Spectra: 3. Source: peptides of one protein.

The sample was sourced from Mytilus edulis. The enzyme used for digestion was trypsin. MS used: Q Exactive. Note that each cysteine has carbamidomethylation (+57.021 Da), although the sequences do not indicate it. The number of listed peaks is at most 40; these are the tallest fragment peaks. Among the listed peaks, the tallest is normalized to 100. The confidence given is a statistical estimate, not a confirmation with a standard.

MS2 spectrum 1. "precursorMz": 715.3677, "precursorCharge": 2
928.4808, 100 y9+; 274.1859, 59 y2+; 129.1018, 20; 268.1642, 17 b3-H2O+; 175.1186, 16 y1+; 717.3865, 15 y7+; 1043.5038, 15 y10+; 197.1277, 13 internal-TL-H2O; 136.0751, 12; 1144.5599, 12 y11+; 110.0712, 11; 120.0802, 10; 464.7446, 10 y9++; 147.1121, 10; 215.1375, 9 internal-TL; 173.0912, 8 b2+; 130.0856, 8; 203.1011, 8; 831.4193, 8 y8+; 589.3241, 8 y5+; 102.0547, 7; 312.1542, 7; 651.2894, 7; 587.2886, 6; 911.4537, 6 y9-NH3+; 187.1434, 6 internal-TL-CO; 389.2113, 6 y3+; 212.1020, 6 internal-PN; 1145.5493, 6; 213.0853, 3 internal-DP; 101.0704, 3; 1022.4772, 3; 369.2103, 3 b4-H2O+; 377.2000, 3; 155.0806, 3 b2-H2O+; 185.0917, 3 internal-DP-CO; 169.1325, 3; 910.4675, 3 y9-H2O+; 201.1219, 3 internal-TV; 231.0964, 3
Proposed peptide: ATLTDPNGATVDVR (prob. 0.99)

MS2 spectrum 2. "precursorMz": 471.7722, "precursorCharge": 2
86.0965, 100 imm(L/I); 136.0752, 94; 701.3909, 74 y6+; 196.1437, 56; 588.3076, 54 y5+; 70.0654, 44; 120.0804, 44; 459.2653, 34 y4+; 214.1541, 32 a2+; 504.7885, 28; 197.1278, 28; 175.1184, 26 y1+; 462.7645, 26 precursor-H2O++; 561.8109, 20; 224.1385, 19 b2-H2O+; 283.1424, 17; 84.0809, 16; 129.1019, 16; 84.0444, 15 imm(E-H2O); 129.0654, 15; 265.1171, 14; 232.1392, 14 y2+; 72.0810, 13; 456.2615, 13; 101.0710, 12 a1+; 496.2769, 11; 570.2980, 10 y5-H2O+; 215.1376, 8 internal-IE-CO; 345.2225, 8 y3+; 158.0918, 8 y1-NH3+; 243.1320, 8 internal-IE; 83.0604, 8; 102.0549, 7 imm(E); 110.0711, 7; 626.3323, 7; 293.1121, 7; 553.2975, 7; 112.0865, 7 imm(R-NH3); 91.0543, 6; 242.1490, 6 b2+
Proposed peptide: QIIENIGR (prob. 0.99)

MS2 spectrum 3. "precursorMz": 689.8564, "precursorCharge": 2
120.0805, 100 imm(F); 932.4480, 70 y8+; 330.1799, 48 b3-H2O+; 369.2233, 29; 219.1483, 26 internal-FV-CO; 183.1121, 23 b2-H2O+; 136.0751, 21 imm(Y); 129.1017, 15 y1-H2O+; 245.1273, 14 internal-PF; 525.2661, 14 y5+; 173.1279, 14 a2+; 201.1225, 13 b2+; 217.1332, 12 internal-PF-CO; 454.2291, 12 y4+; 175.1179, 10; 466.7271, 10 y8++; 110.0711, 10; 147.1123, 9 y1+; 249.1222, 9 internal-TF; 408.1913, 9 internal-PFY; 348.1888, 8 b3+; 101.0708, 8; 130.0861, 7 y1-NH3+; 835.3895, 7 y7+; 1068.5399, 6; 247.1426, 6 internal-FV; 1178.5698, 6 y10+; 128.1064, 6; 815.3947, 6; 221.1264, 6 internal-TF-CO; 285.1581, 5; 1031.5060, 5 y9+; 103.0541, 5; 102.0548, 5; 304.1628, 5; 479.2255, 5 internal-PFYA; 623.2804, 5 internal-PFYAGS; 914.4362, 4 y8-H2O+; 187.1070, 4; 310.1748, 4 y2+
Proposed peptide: VTFVPFYAGSYK (prob. 0.99)

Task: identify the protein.
B30.2/SPRY domain-containing protein (MEDL_60654, A0A8S3UXC0).

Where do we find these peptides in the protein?
QIIENIGR (17-24), ATLTDPNGATVDVR (204-217), VTFVPFYAGSYK (228-239).

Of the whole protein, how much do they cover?
That is 34 of 478 residues, so 7%.